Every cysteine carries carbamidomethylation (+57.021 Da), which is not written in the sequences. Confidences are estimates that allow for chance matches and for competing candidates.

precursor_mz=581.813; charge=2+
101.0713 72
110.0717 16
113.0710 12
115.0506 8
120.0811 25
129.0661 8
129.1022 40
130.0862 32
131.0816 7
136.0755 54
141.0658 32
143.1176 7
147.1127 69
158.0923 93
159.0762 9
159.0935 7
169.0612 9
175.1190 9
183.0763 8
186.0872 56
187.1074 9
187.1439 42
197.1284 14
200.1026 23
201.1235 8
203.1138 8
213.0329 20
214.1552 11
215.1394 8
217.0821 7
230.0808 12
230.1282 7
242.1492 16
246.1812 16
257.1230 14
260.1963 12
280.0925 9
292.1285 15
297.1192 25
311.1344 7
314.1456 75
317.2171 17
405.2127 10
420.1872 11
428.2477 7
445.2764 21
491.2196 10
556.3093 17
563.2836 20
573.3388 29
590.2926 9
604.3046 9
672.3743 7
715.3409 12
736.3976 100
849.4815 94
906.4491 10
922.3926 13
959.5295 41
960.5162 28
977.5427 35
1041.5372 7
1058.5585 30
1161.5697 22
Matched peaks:
y1: 147.1127
y2: 246.1812
y3: 317.2171
y4: 445.2764
y5: 573.3388
y6: 736.3976
y7: 849.4815
y8: 977.5427
b2: 186.0872
b3: 314.1456
b5: 590.2926
y1-18: 129.1022
y1-17: 130.0862
y4-17: 428.2477
y5-17: 556.3093
y8-17: 960.5162
b2-17: 169.0612
b3-17: 297.1192
a2: 158.0923
int AQ: 200.1026
int QL-28: 214.1552
int QL: 242.1492
int QQ: 257.1230
int YQ: 292.1285
int QLY: 405.2127
int YQQ: 420.1872
Q immonium: 101.0713
Y immonium: 136.0755
a2 iso1: 159.0935
Rank 1: NAQLYQQAVK (very strong)
Modifications: none | Molecular formula: C51H83N15O16 | Backbone bonds with an ion: 8 of 9 | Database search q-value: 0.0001 | Observed mass: 1161.611 Da

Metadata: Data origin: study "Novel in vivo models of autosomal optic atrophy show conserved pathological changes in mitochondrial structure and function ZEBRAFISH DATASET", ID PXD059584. The sample is from Danio rerio. Experimental condition: material: larval heads. Enzyme: trypsin. Mass spectrometer used: Q Exactive. Multiply charged fragments may be listed at their singly charged m/z, since the data were charge-deconvoluted.